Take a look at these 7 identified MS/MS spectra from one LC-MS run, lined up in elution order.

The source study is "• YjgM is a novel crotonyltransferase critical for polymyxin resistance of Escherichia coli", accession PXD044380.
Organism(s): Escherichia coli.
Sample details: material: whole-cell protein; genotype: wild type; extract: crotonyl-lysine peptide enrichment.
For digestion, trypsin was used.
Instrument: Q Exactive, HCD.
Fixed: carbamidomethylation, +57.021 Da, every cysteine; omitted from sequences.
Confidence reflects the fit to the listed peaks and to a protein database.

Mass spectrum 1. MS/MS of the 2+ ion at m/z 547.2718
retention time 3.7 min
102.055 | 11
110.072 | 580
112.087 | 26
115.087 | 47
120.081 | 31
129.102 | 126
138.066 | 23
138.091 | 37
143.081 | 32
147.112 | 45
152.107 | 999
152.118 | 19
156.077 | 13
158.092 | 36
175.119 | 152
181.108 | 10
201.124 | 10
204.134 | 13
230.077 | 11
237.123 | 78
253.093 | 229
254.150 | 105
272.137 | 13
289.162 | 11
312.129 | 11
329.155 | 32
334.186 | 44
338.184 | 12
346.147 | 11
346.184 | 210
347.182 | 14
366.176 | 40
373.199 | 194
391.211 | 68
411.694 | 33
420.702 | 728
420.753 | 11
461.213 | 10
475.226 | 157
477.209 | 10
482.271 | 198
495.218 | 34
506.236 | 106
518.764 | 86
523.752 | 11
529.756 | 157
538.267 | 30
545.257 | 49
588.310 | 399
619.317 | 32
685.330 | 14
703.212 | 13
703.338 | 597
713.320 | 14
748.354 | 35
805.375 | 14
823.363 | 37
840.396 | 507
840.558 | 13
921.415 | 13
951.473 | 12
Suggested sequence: GK[Crotonyl]HDIEGNR (99%)
Bond coverage: 8 of 8
Stretches of unproven order: none
Ion assignments: 102.055 is immonium E | 110.072 is immonium H | 112.087 is immonium R-NH3 | 158.092 is y1-NH3+ | 175.119 is y1+ | 237.123 is b2-NH3+ | 253.093 is int(HD) | 254.150 is b2+ | 272.137 is y2-NH3+ | 289.162 is y2+ | 329.155 is y3-NH3+ | 334.186 is int(K[Crotonyl]H) | 346.184 is y3+ | 366.176 is int(HDI) | 373.199 is b3-H2O+ | 391.211 is b3+ | 411.694 is y7-H2O++ | 420.702 is y7++ | 475.226 is y4+ | 495.218 is int(HDIE) | 506.236 is b4+ | 518.764 is y8++ | 538.267 is parent-H2O++ | 588.310 is y5+ | 619.317 is b5+ | 685.330 is y6-H2O+ | 703.338 is y6+ | 823.363 is y7-NH3+ | 840.396 is y7+

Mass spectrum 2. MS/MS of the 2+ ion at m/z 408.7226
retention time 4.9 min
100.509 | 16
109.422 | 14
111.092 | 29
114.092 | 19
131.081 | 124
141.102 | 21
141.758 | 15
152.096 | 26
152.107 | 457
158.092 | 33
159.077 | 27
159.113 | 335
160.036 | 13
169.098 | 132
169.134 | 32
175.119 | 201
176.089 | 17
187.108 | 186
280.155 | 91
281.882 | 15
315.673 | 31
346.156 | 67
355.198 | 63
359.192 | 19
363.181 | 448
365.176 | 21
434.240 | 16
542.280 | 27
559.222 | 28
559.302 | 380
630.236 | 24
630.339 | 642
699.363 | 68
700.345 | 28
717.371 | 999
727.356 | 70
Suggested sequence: VSAK[Crotonyl]GMR (99%)
Bond coverage: 5 of 6
Stretches of unproven order: G5-M6
Ion assignments: 131.081 is int(SA-CO) | 158.092 is y1-NH3+ | 159.077 is int(SA) | 159.113 is a2+ | 169.098 is b2-H2O+ | 175.119 is y1+ | 187.108 is b2+ | 280.155 is y4++ | 315.673 is y5++ | 346.156 is y3-NH3+ | 355.198 is int(SAK[Crotonyl]) | 359.192 is y6++ | 363.181 is y3+ | 542.280 is y4-NH3+ | 559.302 is y4+ | 630.339 is y5+ | 699.363 is y6-H2O+ | 700.345 is y6-NH3+ | 717.371 is y6+

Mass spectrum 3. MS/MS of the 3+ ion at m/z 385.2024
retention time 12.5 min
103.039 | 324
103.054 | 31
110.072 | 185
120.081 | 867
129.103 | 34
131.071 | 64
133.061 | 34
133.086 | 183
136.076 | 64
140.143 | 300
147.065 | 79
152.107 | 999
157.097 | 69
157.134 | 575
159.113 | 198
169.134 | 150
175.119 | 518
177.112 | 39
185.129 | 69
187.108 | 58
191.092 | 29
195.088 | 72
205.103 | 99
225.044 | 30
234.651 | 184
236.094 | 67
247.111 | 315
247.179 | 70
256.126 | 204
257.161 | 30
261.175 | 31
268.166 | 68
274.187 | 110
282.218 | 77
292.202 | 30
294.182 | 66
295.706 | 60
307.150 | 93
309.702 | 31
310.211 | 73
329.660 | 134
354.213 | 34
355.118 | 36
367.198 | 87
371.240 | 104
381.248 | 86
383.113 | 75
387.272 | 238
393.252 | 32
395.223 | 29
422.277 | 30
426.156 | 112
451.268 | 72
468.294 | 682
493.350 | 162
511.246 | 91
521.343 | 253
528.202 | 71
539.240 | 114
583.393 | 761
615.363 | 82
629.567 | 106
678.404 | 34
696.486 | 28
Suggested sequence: ACHGLFPK[Crotonyl]R (99%)
Bond coverage: 5 of 8
Stretches of unproven order: A1-G4
Ion assignments: 110.072 is immonium H | 120.081 is immonium F | 175.119 is y1+ | 234.651 is y3++ | 354.213 is y2-NH3+ | 355.118 is int(CHG) | 371.240 is y2+ | 426.156 is b4+ | 451.268 is y3-NH3+ | 468.294 is y3+ | 511.246 is a5+ | 539.240 is b5+ | 615.363 is y4+

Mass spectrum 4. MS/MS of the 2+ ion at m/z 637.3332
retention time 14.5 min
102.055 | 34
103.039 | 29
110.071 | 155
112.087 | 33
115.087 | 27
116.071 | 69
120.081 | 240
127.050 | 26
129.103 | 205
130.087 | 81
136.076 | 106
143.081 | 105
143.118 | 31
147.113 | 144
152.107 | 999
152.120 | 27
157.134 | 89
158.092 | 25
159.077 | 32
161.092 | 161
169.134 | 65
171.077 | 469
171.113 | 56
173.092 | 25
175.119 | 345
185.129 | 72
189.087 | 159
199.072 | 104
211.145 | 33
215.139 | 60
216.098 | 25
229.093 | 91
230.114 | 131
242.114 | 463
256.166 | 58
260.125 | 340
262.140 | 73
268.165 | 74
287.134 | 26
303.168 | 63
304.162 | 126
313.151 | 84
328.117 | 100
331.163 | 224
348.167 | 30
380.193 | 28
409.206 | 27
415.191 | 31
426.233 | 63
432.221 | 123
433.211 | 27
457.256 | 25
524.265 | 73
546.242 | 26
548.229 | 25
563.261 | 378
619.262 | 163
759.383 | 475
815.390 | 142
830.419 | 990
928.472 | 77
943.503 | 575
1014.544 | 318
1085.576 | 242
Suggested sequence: TSAALAK[Crotonyl]MQER (99%)
Bond coverage: 9 of 10
Stretches of unproven order: T1-S2
Ion assignments: 102.055 is immonium E | 112.087 is immonium R-NH3 | 115.087 is int(AA-CO) | 143.081 is int(AA) | 157.134 is int(AL-CO) | 158.092 is y1-NH3+ | 159.077 is int(SA) | 161.092 is a2+ | 171.077 is b2-H2O+ | 175.119 is y1+ | 185.129 is int(AL) | 189.087 is b2+ | 230.114 is int(SAA) | 242.114 is b3-H2O+ | 256.166 is int(AAL) | 260.125 is b3+ | 268.165 is int(AK[Crotonyl]) | 287.134 is y2-NH3+ | 303.168 is a4+ | 304.162 is y2+ | 313.151 is b4-H2O+ | 331.163 is b4+ | 380.193 is y5++ | 415.191 is y3-NH3+ | 426.233 is b5-H2O+ | 432.221 is y3+ | 563.261 is y4+ | 759.383 is y5+ | 830.419 is y6+ | 943.503 is y7+ | 1014.544 is y8+ | 1085.576 is y9+

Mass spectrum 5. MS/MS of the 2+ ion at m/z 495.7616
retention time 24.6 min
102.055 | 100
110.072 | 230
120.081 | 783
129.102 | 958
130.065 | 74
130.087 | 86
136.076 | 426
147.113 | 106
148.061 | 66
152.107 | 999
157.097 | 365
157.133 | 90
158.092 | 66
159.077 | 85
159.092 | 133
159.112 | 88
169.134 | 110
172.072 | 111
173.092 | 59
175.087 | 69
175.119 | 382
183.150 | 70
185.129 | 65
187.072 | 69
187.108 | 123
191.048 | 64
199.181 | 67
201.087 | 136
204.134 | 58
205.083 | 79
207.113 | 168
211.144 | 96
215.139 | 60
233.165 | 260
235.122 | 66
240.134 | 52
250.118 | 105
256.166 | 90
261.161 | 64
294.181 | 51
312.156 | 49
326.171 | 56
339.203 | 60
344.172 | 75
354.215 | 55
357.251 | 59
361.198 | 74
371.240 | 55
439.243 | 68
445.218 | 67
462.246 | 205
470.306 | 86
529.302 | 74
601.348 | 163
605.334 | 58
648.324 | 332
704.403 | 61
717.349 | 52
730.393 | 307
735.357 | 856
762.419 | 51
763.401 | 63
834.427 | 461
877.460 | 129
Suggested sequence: GVVSWTWR (99%)
Bond coverage: 6 of 7
Stretches of unproven order: G1-V2
Ion assignments: 129.102 is a2+ | 157.097 is b2+ | 158.092 is y1-NH3+ | 159.092 is immonium W | 175.119 is y1+ | 256.166 is b3+ | 344.172 is y2-NH3+ | 361.198 is y2+ | 445.218 is y3-NH3+ | 462.246 is y3+ | 648.324 is y4+ | 717.349 is y5-H2O+ | 735.357 is y5+ | 834.427 is y6+

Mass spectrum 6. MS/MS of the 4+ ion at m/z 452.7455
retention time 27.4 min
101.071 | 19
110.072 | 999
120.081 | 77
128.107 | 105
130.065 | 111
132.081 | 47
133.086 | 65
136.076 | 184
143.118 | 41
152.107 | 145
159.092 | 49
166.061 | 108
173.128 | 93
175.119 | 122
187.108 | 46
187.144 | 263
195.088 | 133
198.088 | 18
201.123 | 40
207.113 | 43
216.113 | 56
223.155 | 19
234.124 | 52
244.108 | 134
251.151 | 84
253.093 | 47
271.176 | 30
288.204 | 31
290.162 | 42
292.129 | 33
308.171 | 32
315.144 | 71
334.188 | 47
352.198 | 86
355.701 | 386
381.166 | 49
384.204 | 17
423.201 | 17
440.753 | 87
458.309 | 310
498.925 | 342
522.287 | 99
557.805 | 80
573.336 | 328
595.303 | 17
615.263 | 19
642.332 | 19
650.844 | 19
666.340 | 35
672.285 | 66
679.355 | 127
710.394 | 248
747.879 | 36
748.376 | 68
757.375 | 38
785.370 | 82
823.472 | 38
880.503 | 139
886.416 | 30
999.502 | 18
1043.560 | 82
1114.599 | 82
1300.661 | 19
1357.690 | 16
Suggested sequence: VTIHGWAYGIHDGLLR (99%)
Bond coverage: 13 of 15
Stretches of unproven order: V1-T2, G13-L14
Ion assignments: 110.072 is immonium H | 136.076 is immonium Y | 159.092 is immonium W | 173.128 is a2+ | 175.119 is y1+ | 195.088 is int(HG) | 201.123 is b2+ | 216.113 is int(GW-CO) | 223.155 is int(IH-CO) | 244.108 is int(GW) | 251.151 is int(IH) | 253.093 is int(HD) | 271.176 is y2-NH3+ | 288.204 is y2+ | 292.129 is int(AYG) | 308.171 is int(IHG) | 315.144 is int(GWA) | 334.188 is int(TIH-H2O) | 352.198 is int(TIH) | 355.701 is y6++ | 381.166 is int(HGW) | 423.201 is int(GIHD) | 440.753 is y8++ | 458.309 is y4+ | 498.925 is y13+++ | 522.287 is y9++ | 557.805 is y10++ | 573.336 is y5+ | 642.332 is y11-NH3++ | 650.844 is y11++ | 679.355 is y12++ | 710.394 is y6+ | 747.879 is y13++ | 823.472 is y7+ | 880.503 is y8+ | 1043.560 is y9+ | 1114.599 is y10+ | 1357.690 is y12+

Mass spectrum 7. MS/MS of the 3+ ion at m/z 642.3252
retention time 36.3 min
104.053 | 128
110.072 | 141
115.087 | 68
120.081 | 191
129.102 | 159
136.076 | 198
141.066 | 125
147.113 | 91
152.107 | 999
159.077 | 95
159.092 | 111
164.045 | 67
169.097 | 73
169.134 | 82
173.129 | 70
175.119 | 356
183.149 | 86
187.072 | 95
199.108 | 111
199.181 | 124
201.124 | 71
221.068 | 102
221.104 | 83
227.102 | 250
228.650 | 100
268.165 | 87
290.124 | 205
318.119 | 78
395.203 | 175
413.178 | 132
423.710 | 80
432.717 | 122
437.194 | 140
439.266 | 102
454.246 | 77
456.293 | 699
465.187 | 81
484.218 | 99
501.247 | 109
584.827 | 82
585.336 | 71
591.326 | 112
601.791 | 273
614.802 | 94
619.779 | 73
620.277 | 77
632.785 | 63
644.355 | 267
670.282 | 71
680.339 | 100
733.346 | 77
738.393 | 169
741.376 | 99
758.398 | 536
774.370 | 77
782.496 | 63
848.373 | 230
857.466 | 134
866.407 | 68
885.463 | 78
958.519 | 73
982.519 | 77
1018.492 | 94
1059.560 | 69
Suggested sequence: ADPEWAK[Crotonyl]TTVNGMPALR (99%)
Bond coverage: 9 of 16
Stretches of unproven order: A1-D2, P3-A6, G12-M13, P14-L16
Ion assignments: 104.053 is immonium M | 159.077 is a2+ | 159.092 is immonium W | 175.119 is y1+ | 187.072 is b2+ | 228.650 is y4++ | 439.266 is y4-NH3+ | 454.246 is int(WAK[Crotonyl]) | 456.293 is y4+ | 484.218 is int(PEWA) | 644.355 is y6+ | 670.282 is b6+ | 680.339 is int(PEWAK[Crotonyl]) | 741.376 is y7-NH3+ | 758.398 is y7+ | 857.466 is y8+ | 866.407 is b7+ | 958.519 is y9+ | 1059.560 is y10+